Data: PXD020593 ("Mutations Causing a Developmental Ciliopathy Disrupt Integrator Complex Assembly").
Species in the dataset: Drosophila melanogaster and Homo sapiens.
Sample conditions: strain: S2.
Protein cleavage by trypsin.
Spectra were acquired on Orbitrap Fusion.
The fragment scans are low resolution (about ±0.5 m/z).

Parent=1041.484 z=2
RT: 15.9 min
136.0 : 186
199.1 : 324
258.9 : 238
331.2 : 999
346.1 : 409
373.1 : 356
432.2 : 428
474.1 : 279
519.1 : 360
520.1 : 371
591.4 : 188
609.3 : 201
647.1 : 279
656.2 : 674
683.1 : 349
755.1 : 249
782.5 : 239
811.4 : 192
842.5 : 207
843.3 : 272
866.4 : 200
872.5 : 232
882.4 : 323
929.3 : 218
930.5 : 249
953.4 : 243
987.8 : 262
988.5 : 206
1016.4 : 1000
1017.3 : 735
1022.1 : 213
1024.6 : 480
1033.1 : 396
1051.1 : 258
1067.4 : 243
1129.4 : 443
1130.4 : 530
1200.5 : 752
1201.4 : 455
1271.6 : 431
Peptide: SSSEEYQAAISSSVHSTPSK
Reliability: 0.99
Modified residues: none
Intensity explained: 61%
Backbone bonds with an ion: 13 of 19
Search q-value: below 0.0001
From protein: non-specific serine/threonine protein kinase (msn, Q9W002)
Organism: Drosophila melanogaster
Precursor neutral mass: 2080.953 Da
Stretches of unproven order: S1-E5, P18-K20
Peak labels: 1016.4 -> y10; 331.2 -> y3; 1200.5 -> y12; 1017.3 -> y10 isotope; 656.2 -> y6; 1201.4 -> y12 isotope; 1129.4 -> y11; 1271.6 -> y13; 432.2 -> y4; 520.1 -> b5; 519.1 -> y5; 373.1 -> b4-H2O; 683.1 -> b6; 882.4 -> b8; 755.1 -> y7; 953.4 -> b9; 929.3 -> y9; 842.5 -> y8; 811.4 -> b7; 136.0 -> Imm-Y